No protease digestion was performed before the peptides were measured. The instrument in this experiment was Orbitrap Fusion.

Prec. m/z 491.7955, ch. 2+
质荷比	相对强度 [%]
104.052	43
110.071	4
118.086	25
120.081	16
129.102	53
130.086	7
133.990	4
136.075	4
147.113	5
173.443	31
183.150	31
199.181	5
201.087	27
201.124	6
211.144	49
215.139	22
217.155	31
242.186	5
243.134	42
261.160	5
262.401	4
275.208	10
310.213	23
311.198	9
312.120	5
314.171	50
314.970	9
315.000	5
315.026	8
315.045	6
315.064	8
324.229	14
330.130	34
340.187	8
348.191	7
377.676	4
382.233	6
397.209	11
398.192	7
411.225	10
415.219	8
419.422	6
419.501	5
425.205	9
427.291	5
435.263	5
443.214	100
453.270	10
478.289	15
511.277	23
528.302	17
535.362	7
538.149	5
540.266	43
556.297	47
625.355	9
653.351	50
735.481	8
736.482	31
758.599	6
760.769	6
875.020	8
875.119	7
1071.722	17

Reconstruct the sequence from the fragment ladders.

The precursor is at m/z 491.7955, its charge is 2+, and its neutral mass is 981.576 Da.

Start at 19.018 (water plus a proton) and follow the y series from the C-terminus:
y1 118.086: +99.068 = V
y2 217.155: +99.069 = V
y4 427.291: +210.136 = maybe L/I + P; order not shown
Difference between MH+ and the last y ion: 555.29 = a stretch of undetermined residues

b ladder (N-terminus first), start = proton (1.007):
b2 243.134: +242.127 = maybe E + L/I, or K + N; order not shown
b3 314.171: +71.037 = A
b4 443.214: +129.043 = E
b5 556.297: +113.083 = L/I
b6 653.351: +97.054 = P
Remaining mass between the last b ion and MH+ - H2O: 311.22 = a stretch of undetermined residues

From b 653.351, y 217.155 and the neutral mass: 113.09 = L/I

Together the steps give <gap 242.127>AELPLVV, with each open stretch written as its mass. L is written for L/I.

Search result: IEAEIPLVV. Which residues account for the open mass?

- IE: calculated 242.127, observed 242.127
The whole peptide comes to 981.575 Da, against 981.576 measured.

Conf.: 99%
Peak labels:
* 118.086 = y1
* 217.155 = y2
* 427.291 = y4
* 243.134 = b2
* 314.171 = b3
* 443.214 = b4
* 556.297 = b5
* 653.351 = b6
* 425.205 = b4-H2O
* 215.139 = a2
* 415.219 = a4
* 528.302 = a5
* 625.355 = a6
* 310.213 = internal-PLV
* 312.120 = internal-EAE-H2O
* 324.229 = internal-IPL
* 330.130 = internal-EAE
* 340.187 = internal-EIP
* 411.225 = internal-AEIP
* 453.270 = internal-EIPL